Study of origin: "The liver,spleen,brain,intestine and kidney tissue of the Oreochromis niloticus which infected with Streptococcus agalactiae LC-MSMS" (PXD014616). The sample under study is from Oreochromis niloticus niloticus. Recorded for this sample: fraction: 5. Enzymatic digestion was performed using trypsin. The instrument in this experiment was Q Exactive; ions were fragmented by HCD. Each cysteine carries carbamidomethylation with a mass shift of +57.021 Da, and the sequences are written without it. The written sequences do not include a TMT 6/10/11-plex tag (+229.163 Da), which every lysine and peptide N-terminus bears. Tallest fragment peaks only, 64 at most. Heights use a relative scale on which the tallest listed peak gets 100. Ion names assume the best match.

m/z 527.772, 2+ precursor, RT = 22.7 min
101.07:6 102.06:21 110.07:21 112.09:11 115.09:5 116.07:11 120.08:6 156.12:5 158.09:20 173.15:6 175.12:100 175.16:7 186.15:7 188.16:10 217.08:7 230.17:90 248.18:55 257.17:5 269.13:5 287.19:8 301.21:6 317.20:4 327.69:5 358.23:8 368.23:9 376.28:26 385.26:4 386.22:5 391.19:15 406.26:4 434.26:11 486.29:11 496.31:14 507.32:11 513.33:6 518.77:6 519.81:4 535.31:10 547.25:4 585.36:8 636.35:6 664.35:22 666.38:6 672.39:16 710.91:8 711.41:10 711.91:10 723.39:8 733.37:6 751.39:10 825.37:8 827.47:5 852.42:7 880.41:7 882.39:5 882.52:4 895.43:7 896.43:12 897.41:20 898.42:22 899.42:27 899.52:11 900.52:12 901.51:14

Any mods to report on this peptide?
No, there is none to report.

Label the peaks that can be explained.
102.06 = immonium E | 112.09 = immonium R-NH3 | 120.08 = immonium F | 158.09 = y1-NH3 | 175.12 = y1 | 230.17 = whole tag | 287.19 = b1 | 391.19 = y3 | 406.26 = a2 | 434.26 = b2 | 507.32 = a3 | 518.77 = prec-H2O++ | 535.31 = b3 | 636.35 = a4 | 664.35 = b4 | 723.39 = a5 | 733.37 = b5-H2O | 751.39 = b5

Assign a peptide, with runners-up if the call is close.
GFTESER, firm

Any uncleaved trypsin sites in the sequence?
The peptide contains none.

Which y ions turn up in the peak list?
y1 and y3.

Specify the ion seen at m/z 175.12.
You are looking at y1 at m/z 175.12, which corresponds to the last residue (R), charge 1+.